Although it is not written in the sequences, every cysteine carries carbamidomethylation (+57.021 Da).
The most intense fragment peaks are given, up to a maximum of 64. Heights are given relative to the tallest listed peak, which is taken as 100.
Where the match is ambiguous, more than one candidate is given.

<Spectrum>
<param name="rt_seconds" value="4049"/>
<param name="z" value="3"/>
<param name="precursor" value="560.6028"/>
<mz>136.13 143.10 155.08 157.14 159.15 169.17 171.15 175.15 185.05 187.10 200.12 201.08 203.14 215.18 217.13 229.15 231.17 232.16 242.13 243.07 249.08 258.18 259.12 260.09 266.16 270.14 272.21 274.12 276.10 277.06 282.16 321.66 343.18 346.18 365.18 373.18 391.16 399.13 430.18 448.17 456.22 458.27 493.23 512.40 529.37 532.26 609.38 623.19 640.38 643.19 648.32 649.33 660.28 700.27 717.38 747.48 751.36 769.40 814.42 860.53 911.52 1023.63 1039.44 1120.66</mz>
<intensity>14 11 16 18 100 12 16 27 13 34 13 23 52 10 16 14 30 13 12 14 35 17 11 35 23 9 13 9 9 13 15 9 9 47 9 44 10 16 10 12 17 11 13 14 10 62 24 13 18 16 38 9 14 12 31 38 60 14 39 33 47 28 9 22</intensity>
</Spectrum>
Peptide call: EFNIHQPPGQWGNR
Estimated confidence: 0.99
Close rivals: none in contention
Elemental formula: C75H106N24O21
Bonds covered: 10 of 13
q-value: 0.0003
Source protein: NADH dehydrogenase [ubiquinone] 1 alpha subcomplex subunit 12 (AB1Y20_023374, A0AB34JD22)
Species: Prymnesium parvum
Precursor neutral mass: 1678.787 Da
Stretches of unproven order: E1-F2, I4-H5, G12-N13
Labelled peaks: y1-H2O+ = 157.14 | immonium W = 159.15 | y1+ = 175.15 | a2+ = 249.08 | b2+ = 277.06 | y3+ = 346.18 | b3-H2O+ = 373.18 | b3+ = 391.16 | y8++ = 456.22 | y4+ = 532.26 | y5+ = 660.28 | y6+ = 717.38 | b6-H2O+ = 751.36 | b6+ = 769.40 | y7+ = 814.42 | y8+ = 911.52 | y9+ = 1039.44

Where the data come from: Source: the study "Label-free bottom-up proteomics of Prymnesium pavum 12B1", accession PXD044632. Taxonomy: Prymnesium parvum. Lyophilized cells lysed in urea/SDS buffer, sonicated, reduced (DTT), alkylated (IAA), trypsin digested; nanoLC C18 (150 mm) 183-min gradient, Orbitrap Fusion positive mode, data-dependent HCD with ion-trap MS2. The sample: strain: 12B1; material: lyophilized cell pellet; extract: tryptic peptides (urea/SDS lysate). Digested with trypsin. Instrument and fragmentation method: Orbitrap Fusion, HCD. Expect fragment mass errors of up to 0.5 m/z.